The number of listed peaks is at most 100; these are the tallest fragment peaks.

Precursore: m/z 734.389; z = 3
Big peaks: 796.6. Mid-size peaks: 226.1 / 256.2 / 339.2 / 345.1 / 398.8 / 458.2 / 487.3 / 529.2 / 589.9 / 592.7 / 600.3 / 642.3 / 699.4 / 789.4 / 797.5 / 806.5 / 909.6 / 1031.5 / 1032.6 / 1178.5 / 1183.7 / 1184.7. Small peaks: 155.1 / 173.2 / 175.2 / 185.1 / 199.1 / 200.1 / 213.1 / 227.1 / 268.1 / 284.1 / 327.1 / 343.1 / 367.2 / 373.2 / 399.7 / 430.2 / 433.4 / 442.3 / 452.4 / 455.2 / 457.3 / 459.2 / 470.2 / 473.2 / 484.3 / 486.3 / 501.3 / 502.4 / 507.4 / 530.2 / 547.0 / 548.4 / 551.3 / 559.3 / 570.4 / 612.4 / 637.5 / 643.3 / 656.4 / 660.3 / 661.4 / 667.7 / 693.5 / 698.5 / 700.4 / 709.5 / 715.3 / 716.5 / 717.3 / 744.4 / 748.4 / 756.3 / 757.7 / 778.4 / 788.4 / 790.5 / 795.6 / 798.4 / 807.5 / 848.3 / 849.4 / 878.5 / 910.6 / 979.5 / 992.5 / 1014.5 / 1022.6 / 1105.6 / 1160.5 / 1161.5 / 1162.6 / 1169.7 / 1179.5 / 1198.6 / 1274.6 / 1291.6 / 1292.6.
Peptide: [Carbamidomethyl]-GIDVQQVSLVINYDLPTNR (possible, 40%)
Precursor neutral mass: 2200.145 Da
Labelled peaks: 175.2 y1, 343.1 b3, 442.3 b4, 487.3 y4, 570.4 b5, 600.3 y5, 715.3 y6, 878.5 y7, 992.5 y8, 1105.6 y9

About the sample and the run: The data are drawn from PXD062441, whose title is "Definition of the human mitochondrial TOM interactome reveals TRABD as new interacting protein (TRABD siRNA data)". Species sampled: Homo sapiens. Sample details: strain: HEK293 Flp-In T-REx; material: whole cell lysate; medium: SILAC DMEM high glucose with 10% dialyzed FBS; time: 72 h after siRNA transfection; silac mix: TRABD siRNA versus non-targeting siRNA. The peptides result from digestion with trypsin. Instrument and fragmentation method: Orbitrap Ascend, HCD. Fragment masses are of low resolution, good to about 0.5 m/z.